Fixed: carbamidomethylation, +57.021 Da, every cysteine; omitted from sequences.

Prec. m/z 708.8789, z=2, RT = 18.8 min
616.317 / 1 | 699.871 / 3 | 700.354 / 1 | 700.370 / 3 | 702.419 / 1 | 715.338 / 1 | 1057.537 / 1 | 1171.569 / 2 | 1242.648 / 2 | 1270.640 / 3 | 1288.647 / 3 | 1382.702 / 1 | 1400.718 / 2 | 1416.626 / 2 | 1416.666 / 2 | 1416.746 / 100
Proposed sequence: NKANEVASQVQTK - low
Fragment annotation:
mz,ion
1270.640,b12
1242.648,a12
699.871,prec-H2O++
700.370,prec-NH3++
1416.746,prec

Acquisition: The analysed material came from Chryseobacterium nematophagum. Sample details: material: culture supernatant (secreted proteins); time: overnight culture; extract: TCA precipitation. Protease: trypsin. Instrument used: timsTOF HT.